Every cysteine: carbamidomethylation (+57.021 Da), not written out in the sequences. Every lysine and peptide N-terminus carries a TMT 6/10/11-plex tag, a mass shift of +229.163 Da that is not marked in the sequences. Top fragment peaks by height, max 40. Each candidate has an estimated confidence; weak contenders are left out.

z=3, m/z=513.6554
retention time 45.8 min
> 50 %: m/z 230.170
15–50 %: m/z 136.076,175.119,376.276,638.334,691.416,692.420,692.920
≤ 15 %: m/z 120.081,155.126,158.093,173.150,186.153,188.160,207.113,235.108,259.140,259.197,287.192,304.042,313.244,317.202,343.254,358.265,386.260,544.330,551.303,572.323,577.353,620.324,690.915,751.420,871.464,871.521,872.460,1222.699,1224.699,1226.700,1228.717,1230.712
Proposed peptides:
  GVGESFKK: 0.99
Mods: only the fixed ones; Formula: C62[13C]12H122N13[15N]3O18; Precursor mass error: +0.5 ppm; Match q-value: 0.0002; Source protein: Hypoxia up-regulated protein 1 (Hyou1, Q9JKR6); Residues: 523-530; Species: Mus musculus; Neutral mass: 1537.944 Da; Order taken from the database: G3-E4, S5-K7
Identified fragments:
  120.081 imm. F
  230.170 intact tag
  259.197 a1
  287.192 b1
  358.265 a2
  376.276 y1
  386.260 b2
  544.330 a4
  572.323 b4
  577.353 y6^2

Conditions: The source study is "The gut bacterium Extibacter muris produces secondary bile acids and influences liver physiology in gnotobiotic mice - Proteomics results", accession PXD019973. The sample was obtained from Mus musculus. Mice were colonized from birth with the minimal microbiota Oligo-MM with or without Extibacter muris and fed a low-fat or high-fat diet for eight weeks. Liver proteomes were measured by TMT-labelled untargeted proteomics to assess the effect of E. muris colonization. The sample: material: liver. Enzyme used for proteolysis: trypsin. These spectra were measured on Q Exactive HF.